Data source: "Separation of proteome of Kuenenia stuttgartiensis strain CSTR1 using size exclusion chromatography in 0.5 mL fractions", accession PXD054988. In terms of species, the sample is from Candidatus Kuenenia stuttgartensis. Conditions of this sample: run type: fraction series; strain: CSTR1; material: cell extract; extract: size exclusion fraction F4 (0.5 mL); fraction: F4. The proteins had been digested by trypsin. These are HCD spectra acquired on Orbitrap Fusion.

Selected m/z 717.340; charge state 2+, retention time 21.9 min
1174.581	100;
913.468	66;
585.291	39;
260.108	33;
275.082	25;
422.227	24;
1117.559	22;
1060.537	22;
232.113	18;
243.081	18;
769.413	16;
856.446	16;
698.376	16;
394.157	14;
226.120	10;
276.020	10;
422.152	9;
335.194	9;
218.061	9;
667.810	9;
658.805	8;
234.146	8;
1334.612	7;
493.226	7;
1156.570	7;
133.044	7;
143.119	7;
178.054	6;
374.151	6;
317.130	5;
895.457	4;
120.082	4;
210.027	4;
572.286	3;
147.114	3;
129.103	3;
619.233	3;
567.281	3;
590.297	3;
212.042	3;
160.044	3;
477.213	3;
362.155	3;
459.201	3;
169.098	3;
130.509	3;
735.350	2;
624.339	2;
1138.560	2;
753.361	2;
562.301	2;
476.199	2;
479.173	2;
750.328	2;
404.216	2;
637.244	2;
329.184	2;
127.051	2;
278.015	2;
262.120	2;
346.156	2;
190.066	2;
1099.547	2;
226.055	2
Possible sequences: {"VC[Carbamidomethyl]GGFGSAIYSTSK": 0.99}
Elemental formula: C62H96N16O21S
Theoretical neutral mass: 1432.6657 Da
Share of listed intensity explained: 80%
Cleavages seen: 13 of 13
From protein: Small ribosomal subunit protein uS8 (rpsH, Q1Q162)
Position in protein: 97-110
Protein's organism: Kuenenia stuttgartiensis
Measured neutral mass: 1432.665 Da
Fragment assignments: 147.114 = y1, 234.146 = y2, 335.194 = y3, 422.227 = y4, 585.291 = y5, 698.376 = y6, 769.413 = y7, 856.446 = y8, 913.468 = y9, 1060.537 = y10, 1117.559 = y11, 1174.581 = y12, 1334.612 = y13, 667.810 = y13 2+, 260.108 = b2, 317.130 = b3, 374.151 = b4, 129.103 = y1-H2O, 404.216 = y4-H2O, 567.281 = y5-H2O, 895.457 = y9-H2O, 1099.547 = y11-H2O, 1156.570 = y12-H2O, 658.805 = y13-H2O 2+, 232.113 = a2, 346.156 = a4, 190.066 = internal C[Carbamidomethyl]G-CO, 218.061 = internal C[Carbamidomethyl]G, 262.120 = internal GGF, 275.082 = internal C[Carbamidomethyl]GG, 329.184 = internal GSAI, 422.152 = internal C[Carbamidomethyl]GGF, 120.082 = imm. F, 133.044 = imm. C(cam)